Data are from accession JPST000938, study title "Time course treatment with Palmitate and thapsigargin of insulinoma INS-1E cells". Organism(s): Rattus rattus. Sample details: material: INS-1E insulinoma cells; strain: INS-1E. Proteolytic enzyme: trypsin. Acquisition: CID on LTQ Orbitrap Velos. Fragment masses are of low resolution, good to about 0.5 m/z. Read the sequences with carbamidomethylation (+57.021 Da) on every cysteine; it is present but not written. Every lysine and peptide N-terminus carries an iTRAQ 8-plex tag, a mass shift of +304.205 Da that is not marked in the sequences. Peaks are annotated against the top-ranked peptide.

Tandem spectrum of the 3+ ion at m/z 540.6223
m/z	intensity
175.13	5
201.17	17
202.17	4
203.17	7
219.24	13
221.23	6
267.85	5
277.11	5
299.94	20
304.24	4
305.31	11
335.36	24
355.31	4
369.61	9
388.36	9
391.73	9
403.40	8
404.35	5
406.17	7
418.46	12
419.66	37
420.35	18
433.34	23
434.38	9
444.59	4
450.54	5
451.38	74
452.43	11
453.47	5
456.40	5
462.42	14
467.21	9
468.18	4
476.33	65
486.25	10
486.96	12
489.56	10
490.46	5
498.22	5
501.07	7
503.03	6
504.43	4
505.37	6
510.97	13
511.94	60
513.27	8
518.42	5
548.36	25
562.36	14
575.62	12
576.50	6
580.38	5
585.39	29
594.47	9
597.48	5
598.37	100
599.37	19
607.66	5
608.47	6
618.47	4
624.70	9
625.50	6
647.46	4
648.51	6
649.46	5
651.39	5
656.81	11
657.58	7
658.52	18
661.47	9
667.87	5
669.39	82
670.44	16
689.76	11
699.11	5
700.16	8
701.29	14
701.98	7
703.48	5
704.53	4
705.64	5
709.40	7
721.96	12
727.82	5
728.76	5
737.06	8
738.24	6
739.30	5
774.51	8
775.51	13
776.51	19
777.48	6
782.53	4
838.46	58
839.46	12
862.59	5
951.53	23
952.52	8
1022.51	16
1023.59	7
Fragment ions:
299.94	y2²⁺
335.36	y3²⁺
391.73	y4²⁺
419.66	b4²⁺
433.34	b1
434.38	b1 M+1
451.38	y1
452.43	y1 M+1
456.40	y5²⁺
476.33	b5²⁺
511.94	b6²⁺
562.36	b2
580.38	y2-H2O
585.39	b7²⁺ or y7-H2O²⁺
594.47	y7²⁺
598.37	y2
599.37	y2 M+1
651.39	y3-H2O
669.39	y3
670.44	y3 M+1
709.40	b3
782.53	y4
838.46	b4
839.46	b4 M+1
951.53	b5
952.52	b5 M+1
1022.51	b6
1023.59	b6 M+1
Top hit: QEM(+15.99)ELAM(+15.99)K
Confidence: 0.99
Elemental formula: C54[13C]14H118N16[15N]2O22S2
Monoisotopic mass: 1618.8520 Da
Precursor mass error: -4.3 ppm
Intensity explained: 56%
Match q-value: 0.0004
Precursor neutral mass: 1618.845 Da
Stretches of unproven order: none